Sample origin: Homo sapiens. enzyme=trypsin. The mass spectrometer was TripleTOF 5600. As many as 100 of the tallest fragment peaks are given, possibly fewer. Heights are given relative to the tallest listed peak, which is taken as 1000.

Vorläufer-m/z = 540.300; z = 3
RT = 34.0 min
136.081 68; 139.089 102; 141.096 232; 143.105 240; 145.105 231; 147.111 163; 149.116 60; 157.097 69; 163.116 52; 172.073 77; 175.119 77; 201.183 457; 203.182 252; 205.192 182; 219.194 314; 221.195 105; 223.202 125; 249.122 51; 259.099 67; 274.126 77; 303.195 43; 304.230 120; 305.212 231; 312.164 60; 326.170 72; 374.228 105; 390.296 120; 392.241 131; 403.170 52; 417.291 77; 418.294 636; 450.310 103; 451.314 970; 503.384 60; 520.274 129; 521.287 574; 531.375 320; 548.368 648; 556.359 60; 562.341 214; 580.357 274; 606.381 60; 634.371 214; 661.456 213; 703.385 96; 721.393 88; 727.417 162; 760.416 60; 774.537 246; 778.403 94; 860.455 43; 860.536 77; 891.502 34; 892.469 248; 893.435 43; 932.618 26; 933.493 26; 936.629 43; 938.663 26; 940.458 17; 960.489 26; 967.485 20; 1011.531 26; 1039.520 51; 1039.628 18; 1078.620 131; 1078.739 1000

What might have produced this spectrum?
[iTRAQ8plex]-SELSGNFEK[iTRAQ8plex] 0.99

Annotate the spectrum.
259.099: internal SGN, 305.212: whole tag, 392.241: b1, 451.314: y1, 521.287: b2, 562.341: y2-18, 580.357: y2, 606.381: a3, 634.371: b3, 703.385: b4-18, 721.393: b4, 727.417: y3, 760.416: b5-18, 778.403: b5, 892.469: b6, 1011.531: a7, 1039.520: b7

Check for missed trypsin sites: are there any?
None were missed.

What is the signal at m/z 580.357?
The signal at m/z 580.357 corresponds to y2, namely the last 2 residues (EK), charge 1+.